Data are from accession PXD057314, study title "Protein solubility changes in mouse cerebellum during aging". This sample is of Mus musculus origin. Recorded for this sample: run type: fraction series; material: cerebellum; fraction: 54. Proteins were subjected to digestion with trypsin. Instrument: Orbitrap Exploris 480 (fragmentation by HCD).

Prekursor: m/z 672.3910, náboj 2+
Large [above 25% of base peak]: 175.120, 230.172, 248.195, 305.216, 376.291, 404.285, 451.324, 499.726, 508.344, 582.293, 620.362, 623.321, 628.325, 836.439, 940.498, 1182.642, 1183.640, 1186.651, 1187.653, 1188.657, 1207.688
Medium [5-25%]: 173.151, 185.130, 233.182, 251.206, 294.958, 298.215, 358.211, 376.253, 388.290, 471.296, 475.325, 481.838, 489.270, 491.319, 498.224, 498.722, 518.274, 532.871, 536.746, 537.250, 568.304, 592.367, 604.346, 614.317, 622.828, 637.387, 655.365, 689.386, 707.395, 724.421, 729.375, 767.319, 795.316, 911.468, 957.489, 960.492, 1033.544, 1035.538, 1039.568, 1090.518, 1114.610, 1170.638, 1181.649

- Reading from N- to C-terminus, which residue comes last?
  That is lysine (K).

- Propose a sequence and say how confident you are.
  [TMTpro]-VSESEGK[TMTpro] (high)

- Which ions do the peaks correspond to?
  {"b1": 404.285, "y6": 940.498, "tag ion": 305.216, "y2": 508.344, "y1": 451.324, "a1": 376.291, "b3": 620.362, "b5": 836.439, "y4": 724.421, "b4": 707.395, "b2": 491.319, "y3": 637.387, "a3": 592.367, "b4-H2O": 689.386}

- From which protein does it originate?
  Oxysterol-binding protein-related protein 11 (Osbpl11, Q8CI95), residues 12 to 18.

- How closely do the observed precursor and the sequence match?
  Against the calculated m/z of 672.3867, the error is +6.3 ppm.

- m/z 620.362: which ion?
  m/z 620.362 is b3: the first 3 residues (VSE), charge 1+.

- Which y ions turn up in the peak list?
  y1, y2, y3, y4 and y6.